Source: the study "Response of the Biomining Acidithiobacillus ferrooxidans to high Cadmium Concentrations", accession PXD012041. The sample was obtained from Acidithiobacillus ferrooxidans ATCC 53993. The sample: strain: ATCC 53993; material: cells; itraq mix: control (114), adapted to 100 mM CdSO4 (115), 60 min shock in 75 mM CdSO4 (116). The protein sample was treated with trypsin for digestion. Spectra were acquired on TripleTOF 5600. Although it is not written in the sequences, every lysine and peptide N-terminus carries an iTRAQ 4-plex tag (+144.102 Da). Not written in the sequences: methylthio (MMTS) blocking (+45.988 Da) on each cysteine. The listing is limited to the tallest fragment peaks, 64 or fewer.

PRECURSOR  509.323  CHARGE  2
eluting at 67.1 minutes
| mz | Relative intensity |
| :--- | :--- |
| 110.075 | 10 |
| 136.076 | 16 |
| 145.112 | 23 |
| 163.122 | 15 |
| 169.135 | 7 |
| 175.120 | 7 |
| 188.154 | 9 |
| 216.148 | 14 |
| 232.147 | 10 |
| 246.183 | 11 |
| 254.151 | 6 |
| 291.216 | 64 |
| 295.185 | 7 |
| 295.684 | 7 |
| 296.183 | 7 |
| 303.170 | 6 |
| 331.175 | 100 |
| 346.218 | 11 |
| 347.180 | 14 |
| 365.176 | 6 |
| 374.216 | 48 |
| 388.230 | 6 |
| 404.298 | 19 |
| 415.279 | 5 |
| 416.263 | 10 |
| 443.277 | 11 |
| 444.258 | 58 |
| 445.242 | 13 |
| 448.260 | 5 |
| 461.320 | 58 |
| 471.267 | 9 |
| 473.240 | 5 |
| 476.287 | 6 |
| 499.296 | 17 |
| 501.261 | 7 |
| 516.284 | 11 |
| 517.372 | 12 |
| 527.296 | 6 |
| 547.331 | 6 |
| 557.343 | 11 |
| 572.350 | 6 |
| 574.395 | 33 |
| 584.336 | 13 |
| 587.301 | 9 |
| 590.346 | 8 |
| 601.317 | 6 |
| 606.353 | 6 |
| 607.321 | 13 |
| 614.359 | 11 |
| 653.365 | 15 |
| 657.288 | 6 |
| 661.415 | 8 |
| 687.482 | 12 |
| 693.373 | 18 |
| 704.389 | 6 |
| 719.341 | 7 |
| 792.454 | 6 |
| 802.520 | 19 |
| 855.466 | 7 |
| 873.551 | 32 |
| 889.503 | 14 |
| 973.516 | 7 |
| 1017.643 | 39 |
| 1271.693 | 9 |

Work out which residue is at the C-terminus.
That is lysine (K).

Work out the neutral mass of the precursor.
Multiplying (m/z − 1.00728) by 2 gives a neutral mass of 1016.631 Da.

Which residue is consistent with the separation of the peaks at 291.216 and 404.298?
That is a gap of 113.082, so it matches leucine or isoleucine (L/I) (residue mass 113.084).

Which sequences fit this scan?
ADIIGIK
Confidence in the match: secure

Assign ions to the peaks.
188.154 a1, 216.148 b1, 291.216 y1, 331.175 b2, 404.298 y2, 416.263 a3, 444.258 b3, 461.320 y3, 557.343 b4, 574.395 y4, 614.359 b5, 687.482 y5, 802.520 y6

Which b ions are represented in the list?
b1, b2, b3, b4 and b5.